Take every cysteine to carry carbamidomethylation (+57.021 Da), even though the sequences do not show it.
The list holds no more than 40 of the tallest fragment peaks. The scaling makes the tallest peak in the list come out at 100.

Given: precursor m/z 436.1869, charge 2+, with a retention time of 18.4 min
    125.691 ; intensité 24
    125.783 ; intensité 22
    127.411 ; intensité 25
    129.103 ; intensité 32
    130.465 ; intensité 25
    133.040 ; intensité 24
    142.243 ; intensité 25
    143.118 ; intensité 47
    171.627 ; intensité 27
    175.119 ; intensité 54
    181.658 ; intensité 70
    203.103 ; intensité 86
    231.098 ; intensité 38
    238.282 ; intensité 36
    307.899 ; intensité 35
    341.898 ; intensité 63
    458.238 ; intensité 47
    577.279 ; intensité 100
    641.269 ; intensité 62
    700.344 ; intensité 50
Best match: TETSM(ox)MR [0.50] / TETSMM(ox)R [0.40]
Protein: Probable glycine dehydrogenase (decarboxylating) (gcvP, P9WN53)
Protein positions: 468-474
Observed mass: 870.359 Da
Assigned peaks (first sequence): 175.119 (y(1)), 641.269 (y(5)), 231.098 (b(2)), 577.279 (y(5)-CH4SO), 203.103 (a(2))

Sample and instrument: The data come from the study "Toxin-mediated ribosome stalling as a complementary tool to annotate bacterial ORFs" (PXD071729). Sample origin: Mycobacterium tuberculosis H37Rv. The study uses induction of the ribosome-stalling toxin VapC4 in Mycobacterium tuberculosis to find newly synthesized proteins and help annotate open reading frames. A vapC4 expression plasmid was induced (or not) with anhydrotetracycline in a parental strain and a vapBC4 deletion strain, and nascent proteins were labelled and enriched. The peptides result from digestion with trypsin. Analysis was carried out on Orbitrap Eclipse.